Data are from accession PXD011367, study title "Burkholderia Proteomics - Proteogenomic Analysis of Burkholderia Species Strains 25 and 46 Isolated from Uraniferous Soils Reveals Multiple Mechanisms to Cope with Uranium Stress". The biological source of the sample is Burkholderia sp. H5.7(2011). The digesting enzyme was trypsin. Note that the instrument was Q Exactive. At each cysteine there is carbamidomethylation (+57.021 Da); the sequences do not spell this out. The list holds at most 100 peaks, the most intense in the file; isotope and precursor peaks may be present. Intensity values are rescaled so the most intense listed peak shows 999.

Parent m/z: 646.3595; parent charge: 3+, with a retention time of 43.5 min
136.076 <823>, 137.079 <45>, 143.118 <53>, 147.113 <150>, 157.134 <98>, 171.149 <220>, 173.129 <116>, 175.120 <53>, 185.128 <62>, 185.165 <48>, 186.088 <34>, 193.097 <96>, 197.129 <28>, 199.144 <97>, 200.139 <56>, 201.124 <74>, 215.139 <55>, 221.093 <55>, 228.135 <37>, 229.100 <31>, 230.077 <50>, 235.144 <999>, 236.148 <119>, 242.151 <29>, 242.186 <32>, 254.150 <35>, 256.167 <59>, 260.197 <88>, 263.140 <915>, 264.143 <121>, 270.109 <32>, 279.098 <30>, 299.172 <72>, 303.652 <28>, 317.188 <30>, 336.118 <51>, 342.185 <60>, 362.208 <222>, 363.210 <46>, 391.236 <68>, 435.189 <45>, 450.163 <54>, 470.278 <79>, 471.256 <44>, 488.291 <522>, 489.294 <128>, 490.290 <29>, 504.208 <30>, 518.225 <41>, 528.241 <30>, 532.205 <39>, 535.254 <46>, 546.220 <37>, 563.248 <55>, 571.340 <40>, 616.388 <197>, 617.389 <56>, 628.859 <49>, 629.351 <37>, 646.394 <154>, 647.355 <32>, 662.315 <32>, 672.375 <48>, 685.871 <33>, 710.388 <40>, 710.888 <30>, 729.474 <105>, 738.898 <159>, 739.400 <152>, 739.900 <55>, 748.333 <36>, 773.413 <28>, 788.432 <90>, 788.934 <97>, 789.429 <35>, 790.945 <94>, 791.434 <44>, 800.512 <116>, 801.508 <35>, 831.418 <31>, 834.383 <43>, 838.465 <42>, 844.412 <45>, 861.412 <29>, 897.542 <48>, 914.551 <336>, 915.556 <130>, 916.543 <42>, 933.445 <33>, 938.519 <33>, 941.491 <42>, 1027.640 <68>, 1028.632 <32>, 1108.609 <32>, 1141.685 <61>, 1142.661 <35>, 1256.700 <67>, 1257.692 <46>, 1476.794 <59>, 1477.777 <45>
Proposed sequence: VYVVGYDNINAIKPMLK 0.99
PTMs: none
Elemental formula: C90H145N21O24S
Theoretical neutral mass: 1936.0492 Da
Mass error: +3.8 ppm
Observed mass: 1936.057 Da
Order taken from the database: V1-Y2
Peak labels: 147.113 = y1, 260.197 = y2, 391.236 = y3, 488.291 = y4, 616.388 = y5, 729.474 = y6, 800.512 = y7, 914.551 = y8, 1027.640 = y9, 1141.685 = y10, 571.340 = y10++, 1256.700 = y11, 628.859 = y11++, 710.388 = y12++, 1476.794 = y13, 738.898 = y13++, 788.432 = y14++, 263.140 = b2, 362.208 = b3, 242.186 = y2-H2O, 470.278 = y4-H2O, 235.144 = a2, 157.134 = internal AI-CO, 171.149 = internal VV-CO, 185.128 = internal AI, 186.088 = internal NA, 193.097 = internal GY-CO, 199.144 = internal VV, 200.139 = internal NI-CO, 221.093 = internal GY, 228.135 = internal NI, 229.100 = internal PM, 230.077 = internal DN, 256.167 = internal VVG, 279.098 = internal YD, 299.172 = internal INA, 336.118 = internal GYD, 342.185 = internal PML, 435.189 = internal VGYD, 450.163 = internal GYDN, 136.076 = immonium Y, 137.079 = immonium Y iso1, 236.148 = a2 iso1, 264.143 = b2 iso1, 363.210 = b3 iso1, 489.294 = y4 iso1, 617.389 = y5 iso1, 710.888 = y12++ iso1, 739.400 = y13++ iso1, 739.900 = y13++ iso2, 788.934 = y14++ iso1, 789.429 = y14++ iso2, 915.556 = y8 iso1, 1257.692 = y11 iso1